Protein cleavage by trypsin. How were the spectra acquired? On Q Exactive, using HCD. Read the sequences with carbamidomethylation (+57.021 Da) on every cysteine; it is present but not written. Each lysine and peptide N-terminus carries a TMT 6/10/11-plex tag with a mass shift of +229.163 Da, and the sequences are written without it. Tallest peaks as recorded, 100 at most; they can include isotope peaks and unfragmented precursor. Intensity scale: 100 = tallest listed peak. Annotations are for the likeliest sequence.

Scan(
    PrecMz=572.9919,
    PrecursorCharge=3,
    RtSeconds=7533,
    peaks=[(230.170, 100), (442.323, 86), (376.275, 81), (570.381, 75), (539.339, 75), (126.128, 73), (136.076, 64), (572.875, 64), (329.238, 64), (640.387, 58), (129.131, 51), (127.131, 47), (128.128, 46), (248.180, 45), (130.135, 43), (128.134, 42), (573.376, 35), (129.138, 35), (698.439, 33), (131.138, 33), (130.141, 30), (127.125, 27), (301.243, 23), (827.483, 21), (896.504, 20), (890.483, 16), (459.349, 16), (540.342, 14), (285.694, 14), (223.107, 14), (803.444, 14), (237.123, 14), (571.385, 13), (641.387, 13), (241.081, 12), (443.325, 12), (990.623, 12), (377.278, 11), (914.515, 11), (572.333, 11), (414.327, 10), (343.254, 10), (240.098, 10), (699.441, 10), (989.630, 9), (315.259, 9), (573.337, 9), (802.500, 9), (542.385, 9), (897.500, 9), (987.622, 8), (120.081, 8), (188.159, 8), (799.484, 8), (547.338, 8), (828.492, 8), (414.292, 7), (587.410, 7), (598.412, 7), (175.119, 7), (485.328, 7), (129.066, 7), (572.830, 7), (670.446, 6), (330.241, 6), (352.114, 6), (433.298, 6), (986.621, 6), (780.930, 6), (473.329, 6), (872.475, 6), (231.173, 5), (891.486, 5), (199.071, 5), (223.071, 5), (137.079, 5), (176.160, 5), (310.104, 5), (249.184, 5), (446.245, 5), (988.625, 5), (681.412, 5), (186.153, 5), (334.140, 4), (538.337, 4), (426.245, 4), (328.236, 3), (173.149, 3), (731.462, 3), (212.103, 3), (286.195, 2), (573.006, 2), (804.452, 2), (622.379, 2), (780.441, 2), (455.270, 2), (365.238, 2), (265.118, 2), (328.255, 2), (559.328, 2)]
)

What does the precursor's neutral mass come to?
1715.954 Da = 3 × (m/z − 1.00728).

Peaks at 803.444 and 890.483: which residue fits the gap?
Gap: 87.039 | Match: serine (S) | Residue mass: 87.032

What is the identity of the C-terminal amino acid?
Lysine (K).

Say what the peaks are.
126.128 tag reporter, 127.125 tag reporter, 127.131 tag reporter, 128.128 tag reporter, 128.134 tag reporter, 129.131 tag reporter, 129.138 tag reporter, 130.135 tag reporter, 130.141 tag reporter, 131.138 tag reporter, 136.076 Y immonium, 137.079 Y immonium isotope, 230.170 tag ion, 231.173 tag ion isotope, 237.123 internal YT-CO, 265.118 internal YT, 301.243 a1+, 329.238 b1+, 330.241 b1+ isotope, 376.275 y1+, 377.278 y1+ isotope, 414.327 a2+, 442.323 b2+, 443.325 b2+ isotope, 539.339 y2+, 540.342 y2+ isotope, 542.385 a3+, 570.381 b3+, 571.385 b3+ isotope, 622.379 y3-H2O+, 640.387 y3+, 641.387 y3+ isotope, 670.446 a4+, 681.412 b4-NH3+, 698.439 b4+, 699.441 b4+ isotope, 799.484 a5+, 803.444 y4+, 804.452 y4+ isotope, 827.483 b5+, 828.492 b5+ isotope, 872.475 y5-H2O+, 890.483 y5+, 891.486 y5+ isotope, 896.504 b6-H2O+, 897.500 b6-H2O+ isotope, 914.515 b6+

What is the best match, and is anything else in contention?
VIQQESYTYK
Confidence in the match: 99%